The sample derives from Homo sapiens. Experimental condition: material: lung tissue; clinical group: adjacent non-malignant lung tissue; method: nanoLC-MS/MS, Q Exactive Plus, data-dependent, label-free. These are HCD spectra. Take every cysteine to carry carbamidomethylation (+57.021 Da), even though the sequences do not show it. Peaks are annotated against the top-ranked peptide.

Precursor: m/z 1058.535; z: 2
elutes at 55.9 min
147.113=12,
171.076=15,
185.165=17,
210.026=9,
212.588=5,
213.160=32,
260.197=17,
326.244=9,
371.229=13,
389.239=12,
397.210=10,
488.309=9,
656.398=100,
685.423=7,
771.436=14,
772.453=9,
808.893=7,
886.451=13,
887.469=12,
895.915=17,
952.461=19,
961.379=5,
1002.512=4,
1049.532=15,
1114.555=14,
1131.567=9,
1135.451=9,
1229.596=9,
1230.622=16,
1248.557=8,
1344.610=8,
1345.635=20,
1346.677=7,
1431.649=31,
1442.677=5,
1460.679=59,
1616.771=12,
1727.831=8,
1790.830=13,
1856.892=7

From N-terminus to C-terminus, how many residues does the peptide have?
Residue count: 20.

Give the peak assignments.
y1 +K at 147.113, y2 +L at 260.197, y3 +E at 389.239, y4 +V at 488.309, y6 +PA at 656.398, y7 +D at 771.436, y8 +D at 886.451, y10 +EV at 1114.555, y11 +D at 1229.596, y12 +D at 1344.610, y13 +S at 1431.649, y15 +GK at 1616.771, y15 2+ at 808.893, y17 +SS at 1790.830, y17 2+ at 895.915, y18 2+ +I at 952.461, b2 +VL at 213.160, b3 +I at 326.244, b7 at 685.423, b8 +S at 772.453, b10 +DD at 1002.512, b11 +E at 1131.567, b12 +V at 1230.622, b13 +D at 1345.635, b14 +D at 1460.679, b17 +PAV at 1727.831, b18 +E at 1856.892, y3-H2O at 371.229, b14-H2O at 1442.677, a2 at 185.165, prec-H2O 2+ at 1049.532, internal-PAVE at 397.210

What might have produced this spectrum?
{"VLISSGKSDDEVDDPAVELK": "near certain"}

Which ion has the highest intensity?
The peak at m/z 656.398 belongs to y6, i.e. the last 6 residues (PAVELK), charge 1+.

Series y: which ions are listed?
y1, y2, y3, y4, y6, y7, y8, y10, y11, y12, y13, y15, y17 and y18.

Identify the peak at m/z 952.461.
That peak, m/z 952.461, is y18 2+: the last 18 residues (ISSGKSDDEVDDPAVELK), charge 2+.